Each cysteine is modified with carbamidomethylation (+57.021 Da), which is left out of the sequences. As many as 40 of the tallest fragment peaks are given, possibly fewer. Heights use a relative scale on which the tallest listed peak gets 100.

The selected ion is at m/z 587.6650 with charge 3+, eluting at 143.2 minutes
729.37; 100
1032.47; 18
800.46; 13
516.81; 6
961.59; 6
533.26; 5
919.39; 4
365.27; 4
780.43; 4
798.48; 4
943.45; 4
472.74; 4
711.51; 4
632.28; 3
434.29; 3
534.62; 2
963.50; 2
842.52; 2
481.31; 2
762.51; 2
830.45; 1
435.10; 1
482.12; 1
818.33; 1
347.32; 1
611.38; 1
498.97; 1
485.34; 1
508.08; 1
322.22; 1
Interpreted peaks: {"y7": 729.37, "b9": 1032.47, "y8": 800.46, "b8": 961.59, "y5": 533.26, "y7^2": 365.27, "b7-H2O": 780.43, "b7": 798.48, "b8-H2O": 943.45, "y6": 632.28, "y4": 434.29, "y9": 963.50, "b8^2": 481.31}
Top candidate: IHFVLTSYAPVVSAEK (secure, 99%)
Elemental formula: C83H129N19O23 | Theoretical neutral mass: 1759.9509 Da | Mass error: +12.6 ppm | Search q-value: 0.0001 | Precursor neutral mass: 1759.973 Da | Stretches of unproven order: I1-S7, S13-K16

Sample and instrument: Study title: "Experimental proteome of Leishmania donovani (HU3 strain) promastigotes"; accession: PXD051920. Derived from Leishmania donovani. Mid-log promastigotes lysed in SDS/urea buffer; S-Trap trypsin digestion or short-run SDS-PAGE in-gel digestion with trypsin or chymotrypsin; C18 desalting; nanoLC (180 min gradient, C18) on LTQ-Orbitrap Velos Pro, top-20 DDA with dynamic exclusion. Experimental condition: strain: HU3; material: promastigote cells; time: mid-logarithmic growth phase; medium: RPMI with 10% fetal bovine serum and hemin. Proteins were subjected to digestion with trypsin. Which instrument? LTQ Orbitrap Velos. Low-resolution MS/MS; allow 0.5 m/z on fragment masses.